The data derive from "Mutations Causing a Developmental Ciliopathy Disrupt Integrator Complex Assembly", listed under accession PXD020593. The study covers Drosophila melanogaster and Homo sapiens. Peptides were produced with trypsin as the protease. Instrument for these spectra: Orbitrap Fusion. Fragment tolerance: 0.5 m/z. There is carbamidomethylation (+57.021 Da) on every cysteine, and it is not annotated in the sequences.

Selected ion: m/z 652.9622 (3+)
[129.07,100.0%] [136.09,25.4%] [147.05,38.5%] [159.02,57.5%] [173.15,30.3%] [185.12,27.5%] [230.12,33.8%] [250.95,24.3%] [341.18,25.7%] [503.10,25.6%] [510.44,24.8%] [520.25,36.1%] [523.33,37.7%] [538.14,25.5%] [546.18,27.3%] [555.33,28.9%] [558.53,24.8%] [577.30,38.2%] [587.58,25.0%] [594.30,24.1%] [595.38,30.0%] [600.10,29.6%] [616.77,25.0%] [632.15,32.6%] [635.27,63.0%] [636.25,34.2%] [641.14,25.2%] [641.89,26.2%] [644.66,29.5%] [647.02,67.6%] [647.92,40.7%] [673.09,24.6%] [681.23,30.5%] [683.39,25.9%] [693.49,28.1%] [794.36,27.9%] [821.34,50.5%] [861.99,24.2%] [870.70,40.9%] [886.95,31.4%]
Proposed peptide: TQVHQSPDENWDTSQGK
Reliability: 90%
Alternatives: nothing close
Theoretical neutral mass: 1955.8609 Da
Precursor mass error: +2.0 ppm
Matched intensity: 41%
Backbone bonds with an ion: 7 of 16
Protein: LD02225p (Utx, Q9VL07)
Location: 727-743
Species: Drosophila melanogaster
Order not fixed by the main ion series: T1-Q2, V3-Q5, P7-N10, T13-G16
Fragment ions: 129.07 y1-H2O+, 147.05 y1+, 159.02 immonium W, 230.12 b2+, 341.18 b6++, 520.25 y5+, 594.30 b5+, 635.27 y6+, 636.25 y6+ isotope, 647.02 precursor-H2O+++, 681.23 b6+, 821.34 y7+